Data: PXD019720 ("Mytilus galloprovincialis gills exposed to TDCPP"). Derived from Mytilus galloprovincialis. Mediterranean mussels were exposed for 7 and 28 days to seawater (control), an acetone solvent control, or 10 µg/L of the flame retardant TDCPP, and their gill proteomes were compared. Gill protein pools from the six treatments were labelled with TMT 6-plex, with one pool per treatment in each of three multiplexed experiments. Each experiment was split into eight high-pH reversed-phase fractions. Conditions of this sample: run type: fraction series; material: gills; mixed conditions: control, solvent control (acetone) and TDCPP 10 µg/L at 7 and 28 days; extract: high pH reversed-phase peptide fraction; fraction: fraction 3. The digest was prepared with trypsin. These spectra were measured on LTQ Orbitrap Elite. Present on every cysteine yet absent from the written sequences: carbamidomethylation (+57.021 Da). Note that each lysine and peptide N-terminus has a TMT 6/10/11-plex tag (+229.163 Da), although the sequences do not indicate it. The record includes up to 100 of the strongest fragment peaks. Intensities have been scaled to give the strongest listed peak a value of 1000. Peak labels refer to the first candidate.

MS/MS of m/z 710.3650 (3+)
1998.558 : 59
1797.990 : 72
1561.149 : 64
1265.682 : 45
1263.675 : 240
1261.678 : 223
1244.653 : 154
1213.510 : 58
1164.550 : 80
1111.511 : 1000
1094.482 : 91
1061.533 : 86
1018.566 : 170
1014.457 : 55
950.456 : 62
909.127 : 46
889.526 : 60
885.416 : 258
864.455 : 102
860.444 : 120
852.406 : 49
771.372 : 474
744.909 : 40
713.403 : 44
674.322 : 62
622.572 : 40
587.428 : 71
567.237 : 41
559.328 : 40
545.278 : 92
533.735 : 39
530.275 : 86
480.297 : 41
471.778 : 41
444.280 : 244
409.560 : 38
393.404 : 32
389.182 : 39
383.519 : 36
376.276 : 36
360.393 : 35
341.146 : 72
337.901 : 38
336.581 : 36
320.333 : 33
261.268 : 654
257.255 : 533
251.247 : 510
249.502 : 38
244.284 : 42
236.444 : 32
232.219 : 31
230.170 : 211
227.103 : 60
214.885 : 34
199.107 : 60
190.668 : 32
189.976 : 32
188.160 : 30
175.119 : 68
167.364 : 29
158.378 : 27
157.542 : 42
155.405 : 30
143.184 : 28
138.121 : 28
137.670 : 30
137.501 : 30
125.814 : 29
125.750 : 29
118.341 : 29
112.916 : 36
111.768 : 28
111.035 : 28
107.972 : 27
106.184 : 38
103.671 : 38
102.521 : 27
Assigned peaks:
mz,ion
175.119,y1 +R
545.278,y4 +NQQ
674.322,y5 +E
771.372,y6 +P
885.416,y7 +N
1014.457,y8 +E
1111.511,y9 +P
587.428,b1 +K
1018.566,b5
1094.482,y9-17
341.146,PEN internal
567.237,PENPE internal
230.170,whole tag
Rank 1: KAMNDPENPENQQR
P(correct): 99%
Mods: only the fixed ones | Calculated monoisotopic mass: 2128.0737 Da | Error: -0.2 ppm | Matched intensity: 34% | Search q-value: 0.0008 | Source protein: Talin (MGAL_10B081162, A0A8B6F0P5) | Species: Mytilus galloprovincialis | Order not shown by the fragments: A2-D5, N11-Q13